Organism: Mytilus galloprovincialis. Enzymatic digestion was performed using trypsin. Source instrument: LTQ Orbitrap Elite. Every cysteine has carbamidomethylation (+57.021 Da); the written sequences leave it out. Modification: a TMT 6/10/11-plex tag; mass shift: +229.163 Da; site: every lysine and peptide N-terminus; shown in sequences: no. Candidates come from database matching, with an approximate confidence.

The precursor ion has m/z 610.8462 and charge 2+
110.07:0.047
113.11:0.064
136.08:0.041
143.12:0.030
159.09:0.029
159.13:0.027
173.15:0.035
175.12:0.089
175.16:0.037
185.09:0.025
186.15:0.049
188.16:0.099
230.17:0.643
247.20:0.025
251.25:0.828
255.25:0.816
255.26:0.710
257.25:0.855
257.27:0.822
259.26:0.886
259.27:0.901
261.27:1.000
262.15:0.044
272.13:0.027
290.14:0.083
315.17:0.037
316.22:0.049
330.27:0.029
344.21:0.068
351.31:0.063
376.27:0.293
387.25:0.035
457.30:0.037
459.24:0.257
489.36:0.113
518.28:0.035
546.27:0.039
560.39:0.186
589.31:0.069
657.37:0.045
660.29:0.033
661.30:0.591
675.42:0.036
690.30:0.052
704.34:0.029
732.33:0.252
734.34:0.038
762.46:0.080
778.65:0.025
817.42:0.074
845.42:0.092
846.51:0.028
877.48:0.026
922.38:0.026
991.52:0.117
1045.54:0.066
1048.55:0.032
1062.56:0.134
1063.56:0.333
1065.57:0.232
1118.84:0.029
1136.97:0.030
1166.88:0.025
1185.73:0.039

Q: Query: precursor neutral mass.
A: 1219.678 Da = 2 × (m/z − 1.00728).

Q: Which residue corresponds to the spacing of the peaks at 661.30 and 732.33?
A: The interval measures 71.03 and matches alanine (A), residue mass 71.04.

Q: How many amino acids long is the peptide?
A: Its length is 7 residues.

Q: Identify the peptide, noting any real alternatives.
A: NDSN[+0.9840]AIK
Match confidence: firm, 99%

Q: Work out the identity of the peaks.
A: tag ion 230.17; b4 661.30; y1 376.27; b2 459.24; b5 732.33; y3 560.39; y2 489.36; b6 845.42; y5 762.46; a6 817.42; b1 344.21; a1 316.22; b3 546.27; y4 675.42; a3 518.28; a5 704.34; y6 877.48

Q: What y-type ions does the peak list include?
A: y1, y2, y3, y4, y5 and y6.

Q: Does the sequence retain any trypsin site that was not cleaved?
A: No.